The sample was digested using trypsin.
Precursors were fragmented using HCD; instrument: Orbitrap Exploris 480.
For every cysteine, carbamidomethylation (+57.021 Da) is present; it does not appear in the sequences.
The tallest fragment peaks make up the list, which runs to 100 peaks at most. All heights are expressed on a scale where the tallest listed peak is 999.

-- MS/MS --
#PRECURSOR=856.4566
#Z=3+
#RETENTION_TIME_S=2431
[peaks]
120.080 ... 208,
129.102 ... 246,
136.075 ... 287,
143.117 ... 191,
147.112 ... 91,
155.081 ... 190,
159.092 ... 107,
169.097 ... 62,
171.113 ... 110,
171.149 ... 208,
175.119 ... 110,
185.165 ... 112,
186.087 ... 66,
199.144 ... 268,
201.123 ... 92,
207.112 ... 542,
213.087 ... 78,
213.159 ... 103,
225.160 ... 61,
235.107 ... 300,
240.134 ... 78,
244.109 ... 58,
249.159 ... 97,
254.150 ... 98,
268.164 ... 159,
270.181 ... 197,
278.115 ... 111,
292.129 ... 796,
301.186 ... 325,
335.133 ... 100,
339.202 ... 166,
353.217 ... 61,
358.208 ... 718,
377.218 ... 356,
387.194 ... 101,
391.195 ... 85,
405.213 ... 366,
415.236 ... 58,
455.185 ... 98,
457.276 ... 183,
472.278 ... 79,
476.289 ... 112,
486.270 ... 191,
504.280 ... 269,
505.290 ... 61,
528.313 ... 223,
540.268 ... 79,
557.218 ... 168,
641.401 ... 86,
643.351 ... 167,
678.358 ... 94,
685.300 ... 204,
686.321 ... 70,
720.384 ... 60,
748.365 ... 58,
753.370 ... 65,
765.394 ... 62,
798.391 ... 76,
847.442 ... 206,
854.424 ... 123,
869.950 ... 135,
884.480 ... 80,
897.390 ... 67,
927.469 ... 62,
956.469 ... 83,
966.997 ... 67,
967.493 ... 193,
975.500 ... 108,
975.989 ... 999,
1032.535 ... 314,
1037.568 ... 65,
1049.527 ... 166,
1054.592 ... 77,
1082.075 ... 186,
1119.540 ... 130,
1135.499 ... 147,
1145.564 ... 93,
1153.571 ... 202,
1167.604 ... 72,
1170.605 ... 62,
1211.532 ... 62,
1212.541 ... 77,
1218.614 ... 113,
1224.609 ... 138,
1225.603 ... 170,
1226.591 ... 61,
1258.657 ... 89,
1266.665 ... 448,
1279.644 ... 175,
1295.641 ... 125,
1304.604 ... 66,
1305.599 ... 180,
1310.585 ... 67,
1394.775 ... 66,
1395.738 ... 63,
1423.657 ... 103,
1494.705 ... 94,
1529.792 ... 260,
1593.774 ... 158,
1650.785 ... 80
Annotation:
ion	m/z
y_1	147.11
y_3	301.19
y_4	358.21
y_5	457.28
y_6	528.31
y_7	641.40
y_11	1054.59
y_13	1266.67
y_18^2	869.95
y_19^2	927.47
y_20^2	975.99
y_21^2	1032.54
y_22^2	1082.08
b_2	235.11
b_3	292.13
b_4	405.21
b_5	504.28
y_1-H2O	129.10
y_11-NH3	1037.57
b_5-H2O	486.27
a_2	207.11
a_4	377.22
a_5	476.29
GI-CO internal	143.12
GP internal	155.08
GI internal	171.11
IV-CO internal	185.17
QG internal	186.09
PD internal	213.09
IV internal	213.16
VGP internal	254.15
GIV internal	270.18
PDSAGE internal	557.22
immonium F	120.08
Match: SFGIVIPDSAGEKPDQGEVIAVGPGK
ID confidence: 0.90
Chemical formula: C114H183N29O38
Backbone bonds with an ion: 15 of 25
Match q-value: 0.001
Neutral mass: 2566.348 Da
Peptide ends: one end was not made by the enzyme
Residues the ladder does not order: S1-F2, S9-K13, P14-D15, Q16-V19, P24-G25